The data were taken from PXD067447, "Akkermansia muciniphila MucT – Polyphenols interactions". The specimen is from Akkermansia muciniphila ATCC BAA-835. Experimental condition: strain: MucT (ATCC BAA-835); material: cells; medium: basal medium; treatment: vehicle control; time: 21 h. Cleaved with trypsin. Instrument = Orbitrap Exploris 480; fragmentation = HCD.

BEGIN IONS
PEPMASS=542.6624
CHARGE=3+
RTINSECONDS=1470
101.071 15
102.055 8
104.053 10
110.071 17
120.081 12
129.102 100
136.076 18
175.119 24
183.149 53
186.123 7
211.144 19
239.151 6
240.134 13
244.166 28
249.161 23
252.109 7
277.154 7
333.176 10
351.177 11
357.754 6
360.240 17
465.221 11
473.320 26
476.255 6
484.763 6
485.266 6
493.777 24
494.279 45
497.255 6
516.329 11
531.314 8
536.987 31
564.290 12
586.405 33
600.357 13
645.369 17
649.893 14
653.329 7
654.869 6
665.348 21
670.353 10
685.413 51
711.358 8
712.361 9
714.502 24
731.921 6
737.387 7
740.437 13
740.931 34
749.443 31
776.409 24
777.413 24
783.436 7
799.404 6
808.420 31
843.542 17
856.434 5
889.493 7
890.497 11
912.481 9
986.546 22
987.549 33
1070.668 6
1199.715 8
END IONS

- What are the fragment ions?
  175.12 is y1, 360.24 is y3, 473.32 is y4, 586.41 is y5, 714.50 is y6, 357.75 is y6(2+), 843.54 is y7, 1070.67 is y9, 1199.72 is y10, 600.36 is y10(2+), 649.89 is y11(2+), 685.41 is y12(2+), 749.44 is y13(2+), 670.35 is b6, 783.44 is b7, 912.48 is b8, 740.44 is y13-H2O(2+), 740.93 is y13-NH3(2+), 239.15 is b2-H2O, 240.13 is b2-NH3, 120.08 is b2-H2O(2+), 653.33 is b6-NH3, 536.99 is p-NH3(3+), 101.07 is immonium Q, 102.06 is immonium E

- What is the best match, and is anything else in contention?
  KQAVENLEKLLGKR
Match probability: 0.99
Probable second peptide in the scan: VNHNVFKQPIPLMENVKR (4+), giving 351.18 is b3, 465.22 is b4, 516.33 is y4, 564.29 is b5, 645.37 is y5, 711.36 is b6, 776.41 is y6, 889.49 is y7, 986.55 is y8